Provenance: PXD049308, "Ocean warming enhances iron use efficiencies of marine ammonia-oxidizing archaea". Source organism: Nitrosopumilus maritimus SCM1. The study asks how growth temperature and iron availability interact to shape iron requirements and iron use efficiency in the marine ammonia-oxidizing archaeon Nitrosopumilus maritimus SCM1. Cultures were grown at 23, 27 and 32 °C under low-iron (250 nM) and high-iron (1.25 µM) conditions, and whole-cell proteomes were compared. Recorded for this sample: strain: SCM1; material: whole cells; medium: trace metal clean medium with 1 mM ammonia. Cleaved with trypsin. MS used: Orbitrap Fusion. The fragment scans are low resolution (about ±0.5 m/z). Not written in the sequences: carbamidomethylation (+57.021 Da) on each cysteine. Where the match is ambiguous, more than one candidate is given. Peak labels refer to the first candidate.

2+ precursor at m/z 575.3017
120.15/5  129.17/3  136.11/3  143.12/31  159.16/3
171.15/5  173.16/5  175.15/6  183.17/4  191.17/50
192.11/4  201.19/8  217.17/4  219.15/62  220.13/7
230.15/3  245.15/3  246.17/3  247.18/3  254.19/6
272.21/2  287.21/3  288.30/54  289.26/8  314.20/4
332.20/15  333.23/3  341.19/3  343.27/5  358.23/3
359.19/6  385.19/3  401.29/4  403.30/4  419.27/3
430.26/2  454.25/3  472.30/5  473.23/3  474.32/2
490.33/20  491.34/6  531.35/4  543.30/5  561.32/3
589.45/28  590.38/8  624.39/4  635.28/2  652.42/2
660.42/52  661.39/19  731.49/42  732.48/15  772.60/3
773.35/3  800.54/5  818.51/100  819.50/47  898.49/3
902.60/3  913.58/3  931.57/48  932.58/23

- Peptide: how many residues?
  11 residues long.

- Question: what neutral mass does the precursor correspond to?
  Taking the proton mass 1.00728 off the m/z and then multiplying by 2 gives 1148.589 Da.

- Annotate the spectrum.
  175.15 -> y_1 | 288.30 -> y_2 | 403.30 -> y_3 | 589.45 -> y_5 | 660.42 -> y_6 | 731.49 -> y_7 | 818.51 -> y_8 | 931.57 -> y_9 | 219.15 -> b_2 | 332.20 -> b_3 | 419.27 -> b_4 | 561.32 -> b_6 | 800.54 -> y_8-H2O | 913.58 -> y_9-H2O | 201.19 -> b_2-H2O | 314.20 -> b_3-H2O | 401.29 -> b_4-H2O | 543.30 -> b_6-H2O | 191.17 -> a_2 | 490.33 -> y_4 or b_5 | 590.38 -> y_5+i | 661.39 -> y_6+i | 732.48 -> y_7+i | 819.50 -> y_8+i | 932.58 -> y_9+i

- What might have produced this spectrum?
  1. SMLSAAVSDIR - 99%

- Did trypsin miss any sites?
  Zero.